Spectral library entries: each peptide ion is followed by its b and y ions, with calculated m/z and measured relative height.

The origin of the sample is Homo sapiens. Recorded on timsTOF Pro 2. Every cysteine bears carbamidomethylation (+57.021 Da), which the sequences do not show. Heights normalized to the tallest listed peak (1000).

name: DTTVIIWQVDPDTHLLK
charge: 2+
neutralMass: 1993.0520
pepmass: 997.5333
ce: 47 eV
m/z	int	assignment
260.197	165	y2+
318.130	390	b3+
417.198	662	b4+
510.340	508	y4+
530.282	1000	b5+
611.388	398	y5+
643.366	555	b6+
823.467	319	y7+
829.445	327	b7+
938.494	319	y8+
957.504	339	b8+
1037.563	441	y9+
1056.572	445	b9+
1165.621	299	y10+
1171.599	201	b10+
1351.700	402	y11+
1464.785	315	y12+
1577.869	224	y13+

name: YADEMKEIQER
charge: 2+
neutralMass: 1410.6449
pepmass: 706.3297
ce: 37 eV
m/z	int	assignment
304.162	374	y2+
350.135	646	b3+
432.220	544	y3+
479.177	1000	b4+
545.304	778	y4+
674.347	709	y5+
738.313	975	b6+
802.442	639	y6+
933.482	772	y7+
980.439	272	b8+
1108.498	677	b9+
1177.552	538	y9+
1248.589	709	y10+

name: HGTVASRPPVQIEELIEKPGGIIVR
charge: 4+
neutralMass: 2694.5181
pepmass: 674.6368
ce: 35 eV
m/z	int	assignment
356.229	889	y7++
420.277	845	y8++
484.798	734	y9++
541.340	1000	y10++
557.377	478	y5+
565.807	459	b11++
614.398	898	y6+
622.349	522	b12++
686.870	976	b13++
709.374	266	b7+
711.451	875	y7+
751.392	788	b14++
807.934	618	b15++
839.546	705	y8+
864.476	483	b16++
928.997	884	b17++
968.589	478	y9+
993.044	232	b18++
1372.733	333	b13+
1565.926	87	y14+
1614.860	140	b15+

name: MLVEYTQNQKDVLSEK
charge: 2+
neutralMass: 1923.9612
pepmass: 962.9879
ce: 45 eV
m/z	int	assignment
473.243	1000	b4+
636.306	680	b5+
690.367	221	y6+
818.462	630	y7+
1188.622	597	y10+
1289.670	475	y11+
1452.733	630	y12+

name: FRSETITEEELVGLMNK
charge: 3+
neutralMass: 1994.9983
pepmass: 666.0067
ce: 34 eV
m/z	int	assignment
261.156	323	y2+
304.177	345	b2+
387.731	407	y7++
391.209	194	b3+
392.196	238	y3+
418.219	46	b7++
482.740	92	b8++
505.280	332	y4+
520.251	205	b4+
547.262	465	b9++
562.302	488	y5+
611.783	532	b10++
621.299	520	b5+
661.370	1000	y6+
668.325	205	b11++
688.361	121	y12++
717.859	280	b12++
734.383	411	b6+
746.370	194	b13++
774.454	729	y7+
835.431	363	b7+
903.497	219	y8+
964.473	457	b8+
1032.539	453	y9+
1093.516	232	b9+
1161.582	88	y10+
1222.559	407	b10+
1262.630	186	y11+
1335.643	175	b11+

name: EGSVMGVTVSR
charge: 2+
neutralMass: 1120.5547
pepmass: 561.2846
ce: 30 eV
m/z	int	assignment
274.103	410	b3+
361.219	484	y3+
373.172	290	b4+
462.267	581	y4+
561.336	313	y5+
618.357	1000	y6+
749.397	700	y7+
848.466	329	y8+
935.498	229	y9+
992.519	242	y10+

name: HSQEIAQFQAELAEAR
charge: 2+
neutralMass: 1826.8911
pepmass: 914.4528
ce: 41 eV
m/z	int	assignment
246.156	926	y2+
446.236	981	y4+
482.199	889	b4+
595.283	991	b5+
666.321	1000	b6+
688.362	871	y6+
1034.526	435	y9+
1162.585	463	y10+

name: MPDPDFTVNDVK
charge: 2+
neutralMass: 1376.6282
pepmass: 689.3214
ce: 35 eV
m/z	int	assignment
246.181	515	y2+
344.127	964	b3+
475.251	782	y4+
556.207	1000	b5+
574.320	636	y5+
675.367	733	y6+
822.436	733	y7+
903.392	515	b8+
937.463	491	y8+
1017.435	691	b9+
1034.515	673	y9+
1132.462	315	b10+
1149.542	376	y10+
1231.530	515	b11+
1246.595	794	y11+

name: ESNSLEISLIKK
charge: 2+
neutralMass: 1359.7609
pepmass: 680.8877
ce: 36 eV
m/z	int	assignment
331.125	1000	b3+
388.292	558	y3+
418.157	708	b4+
501.376	918	y4+
588.408	585	y5+
660.284	939	b6+
701.492	932	y6+
830.535	578	y7+
860.400	653	b8+
943.619	925	y8+
1030.651	592	y9+
1214.663	422	b11+

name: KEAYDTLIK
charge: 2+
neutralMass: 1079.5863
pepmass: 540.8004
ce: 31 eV
m/z	int	assignment
474.329	248	y4+
589.356	1000	y5+
607.272	558	b5+
708.320	401	b6+
752.419	380	y6+
821.404	459	b7+
823.456	496	y7+
934.488	500	b8+
952.499	405	y8+

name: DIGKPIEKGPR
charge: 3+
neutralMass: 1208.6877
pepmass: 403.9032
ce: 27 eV
m/z	int	assignment
329.193	1000	y3+
398.737	871	y7++
457.288	436	y4+
586.331	733	y5+
699.415	555	y6+
796.468	683	y7+

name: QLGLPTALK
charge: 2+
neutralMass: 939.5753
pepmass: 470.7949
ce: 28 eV
m/z	int	assignment
331.234	828	y3+
529.334	636	y5+
610.356	510	b6+
642.419	814	y6+
699.440	1000	y7+
794.477	397	b8+
812.524	411	y8+

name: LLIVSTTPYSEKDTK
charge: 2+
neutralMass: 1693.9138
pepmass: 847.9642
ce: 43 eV
m/z	int	assignment
227.175	851	b2+
340.259	1000	b3+
363.187	347	y3+
620.325	738	y5+
707.357	468	y6+
728.455	397	b7+
967.473	525	y8+
1068.521	738	y9+
1169.568	525	y10+
1256.600	567	y11+
1355.669	759	y12+
1468.753	390	y13+